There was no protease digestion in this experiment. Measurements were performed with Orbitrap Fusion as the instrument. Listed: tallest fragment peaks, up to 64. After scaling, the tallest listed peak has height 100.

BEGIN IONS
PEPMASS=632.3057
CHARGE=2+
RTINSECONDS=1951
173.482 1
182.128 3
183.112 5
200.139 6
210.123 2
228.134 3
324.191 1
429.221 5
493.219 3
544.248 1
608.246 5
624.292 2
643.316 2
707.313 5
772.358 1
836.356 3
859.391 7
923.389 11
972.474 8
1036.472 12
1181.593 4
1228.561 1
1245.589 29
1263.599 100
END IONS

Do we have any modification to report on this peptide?
Yes, the peptide is modified: oxidation on M11.

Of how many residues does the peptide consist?
11 residues.

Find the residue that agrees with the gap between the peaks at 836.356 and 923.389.
The difference is 87.033, which corresponds to serine (S), residue mass 87.032.

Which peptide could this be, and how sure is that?
QVISEVDGNRM[+15.9949] (firm, 99%)

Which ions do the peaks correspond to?
y4 = 493.219, y5 = 608.246, y6 = 707.313, y7 = 836.356, y8 = 923.389, y9 = 1036.472, b2 = 228.134, y4-64 = 429.221, y5-64 = 544.248, y6-64 = 643.316, y7-64 = 772.358, y8-64 = 859.391, y9-64 = 972.474, b2-18 = 210.123, b3-17 = 324.191, a2 = 200.139, p = 1263.599

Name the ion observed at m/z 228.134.
m/z 228.134 represents b2, namely the first 2 residues (QV), charge 1+.

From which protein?
Cell division control protein 6 homolog (CDC6, Q99741), residues 436 to 446.